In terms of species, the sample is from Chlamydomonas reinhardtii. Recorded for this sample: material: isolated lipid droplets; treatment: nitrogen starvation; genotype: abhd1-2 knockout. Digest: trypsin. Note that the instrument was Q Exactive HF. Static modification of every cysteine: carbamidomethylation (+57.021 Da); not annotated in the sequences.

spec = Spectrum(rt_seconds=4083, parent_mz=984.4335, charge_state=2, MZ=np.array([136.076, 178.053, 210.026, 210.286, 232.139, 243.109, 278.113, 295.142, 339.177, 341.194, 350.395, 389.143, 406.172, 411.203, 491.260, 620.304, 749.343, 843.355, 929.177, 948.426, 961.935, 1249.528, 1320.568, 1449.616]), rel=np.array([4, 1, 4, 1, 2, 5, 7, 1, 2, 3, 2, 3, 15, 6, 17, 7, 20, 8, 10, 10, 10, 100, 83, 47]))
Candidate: YNQLEAGEDAQEETGWK (high, 99%)
Elemental formula: C84H122N22O33
Precursor mass error: -1.0 ppm
Intensity explained: 83%
Cleavages seen: 8 of 16
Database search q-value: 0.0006
From protein: Transmembrane 9 superfamily member (CHLRE_10g439850v5, A8IIL1)
Organism: Chlamydomonas reinhardtii
Neutral mass: 1966.852 Da
Interpreted peaks:
1249.528: y11+
1320.568: y12+
1449.616: y13+
749.343: y6+
491.260: y4+
406.172: b3+
620.304: y5+
278.113: b2+
243.109: int(NQ)
136.076: Y immonium
389.143: b3-NH3+